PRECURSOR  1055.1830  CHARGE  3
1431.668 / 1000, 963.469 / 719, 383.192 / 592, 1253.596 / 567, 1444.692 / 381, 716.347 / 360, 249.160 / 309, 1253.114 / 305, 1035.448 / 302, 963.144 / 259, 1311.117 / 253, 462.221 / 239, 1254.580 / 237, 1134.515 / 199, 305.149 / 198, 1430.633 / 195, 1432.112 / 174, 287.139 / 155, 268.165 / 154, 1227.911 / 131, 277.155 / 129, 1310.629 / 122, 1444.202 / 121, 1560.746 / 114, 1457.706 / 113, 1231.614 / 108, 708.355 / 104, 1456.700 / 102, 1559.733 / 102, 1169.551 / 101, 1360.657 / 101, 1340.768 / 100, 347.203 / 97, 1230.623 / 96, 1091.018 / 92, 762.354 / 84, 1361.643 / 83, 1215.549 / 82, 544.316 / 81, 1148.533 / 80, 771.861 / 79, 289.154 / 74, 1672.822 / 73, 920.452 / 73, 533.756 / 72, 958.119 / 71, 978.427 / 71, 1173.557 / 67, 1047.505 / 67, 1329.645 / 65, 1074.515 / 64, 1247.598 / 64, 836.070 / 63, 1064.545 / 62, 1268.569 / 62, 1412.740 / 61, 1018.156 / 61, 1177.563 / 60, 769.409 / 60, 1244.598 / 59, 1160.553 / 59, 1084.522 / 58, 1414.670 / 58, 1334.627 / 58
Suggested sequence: IYPAVDPLDSTSTMLQPSIVGSEHYDTAR
Est. probability: 99%
Other candidates: n/a
PTMs: none
Formula: C138H215N35O48S
Theoretical neutral mass: 3162.5179 Da
Error: +2.9 ppm
Intensity explained: 49%
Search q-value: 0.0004
From protein: ATP synthase subunit beta (atpD, P26527)
Location: 351-379
Measured neutral mass: 3162.527 Da
Assignments:
- y3, 347.20
- y6, 762.35
- y8, 978.43
- y9, 1035.45
- y10, 1134.52
- y11, 1247.60
- y12, 1334.63
- y13, 1431.67
- y13²⁺, 716.35
- y14, 1559.73
- y15, 1672.82
- y23²⁺, 1253.11
- y24²⁺, 1310.63
- y27²⁺, 1444.20
- b2, 277.16
- b5, 544.32
- b13, 1360.66
- y13-NH3, 1414.67
- y14-NH3²⁺, 771.86
- y23-NH3²⁺, 1244.60
- a2, 249.16
- int. PAV, 268.17
- int. PAVD, 383.19
- y27²⁺ M+1, 1444.69
- y14 M+1, 1560.75

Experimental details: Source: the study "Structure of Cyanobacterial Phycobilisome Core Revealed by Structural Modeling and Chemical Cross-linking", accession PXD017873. Sample species: Synechocystis sp. PCC 6803 substr. GT-S. Proteins were digested with trypsin. The peptides were measured on Q Exactive HF.